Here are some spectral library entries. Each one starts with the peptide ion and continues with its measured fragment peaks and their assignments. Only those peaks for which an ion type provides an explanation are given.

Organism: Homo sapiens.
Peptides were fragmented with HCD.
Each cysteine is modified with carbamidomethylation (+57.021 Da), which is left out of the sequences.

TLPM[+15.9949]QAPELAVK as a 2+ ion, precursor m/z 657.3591
129.102:60 y1-H2O+; 130.086:14 y1-NH3+; 147.112:67 y1+; 187.144:135 a2+; 215.138:17 b2+
245.094:123 PM[+15.9949] internal; 246.180:54 y2+; 317.218:17 y3+; 340.183:12 PEL internal; 373.152:45 PM[+15.9949]Q internal
430.302:19 y4+; 444.189:63 PM[+15.9949]QA internal; 501.765:24 y9++; 518.294:107 y10-CH4SO++; 541.774:23 y10-NH3++
550.293:1000 y10++; 670.288:21 PM[+15.9949]QAPE internal; 727.434:83 y7+; 838.462:43 y8-NH3+; 855.493:114 y8+
1002.539:17 y9+; 1035.579:17 y10-CH4SO+; 1099.585:71 y10+
Reliability: 99%

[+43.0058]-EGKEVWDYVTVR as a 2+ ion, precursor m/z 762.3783
136.075:291 immonium Y; 145.061:50 a1+; 158.093:55 y1-NH3+; 159.092:45 immonium W; 173.056:174 b1+
175.119:674 y1+; 186.124:872 GK internal; 201.124:116 VT internal; 274.186:45 y2+; 297.155:225 GKE-H2O internal
315.165:216 GKE internal; 357.220:58 y3-H2O+; 358.172:56 b3+; 375.231:198 y3+; 414.237:118 GKEV internal
465.177:69 WDY internal; 469.204:62 b4-H2O+; 470.189:118 b4-NH3+; 474.304:116 y4+; 487.214:191 b4+
637.367:698 y5+; 752.393:382 y6+; 921.444:42 y7-NH3+; 938.471:1000 y7+; 1037.540:585 y8+
1148.565:66 y9-H2O+; 1166.589:432 y9+
Reliability: 99%

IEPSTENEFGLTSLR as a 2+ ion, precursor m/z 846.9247
120.081:443 immonium F; 157.097:226 PS-CO internal; 167.080:143 PS-H2O internal; 175.119:320 y1+; 185.091:283 PS internal
215.139:435 a2+; 243.133:324 b2+; 244.091:51 EN internal; 268.129:225 PST-H2O internal; 286.139:106 PST internal
375.234:169 y3+; 415.182:116 EPST internal; 476.283:264 y4+; 646.389:464 y6+; 716.854:57 y13-H2O++
717.352:131 y13-NH3++; 725.861:1000 y13++; 793.456:581 y7+; 922.501:205 y8+; 1036.538:373 y9+
1165.592:255 y10+; 1266.629:255 y11+; 1353.660:314 y12+; 1450.718:460 y13+
Reliability: 99%

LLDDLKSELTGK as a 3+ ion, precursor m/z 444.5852
102.055:75 immonium E; 129.102:1000 y1-H2O+; 130.086:314 y1-NH3+; 147.113:429 y1+; 186.124:67 y2-H2O+
199.180:374 a2+; 201.123:298 y4-NH3++; 204.134:273 y2+; 227.175:57 b2+; 272.160:178 LTG internal
305.182:167 y3+; 344.144:169 LDD internal; 418.264:67 y4+; 438.265:93 y8++; 495.776:62 y9++
553.290:100 y10++; 609.829:67 y11++; 634.341:338 y6+; 762.432:162 y7+
Reliability: 99%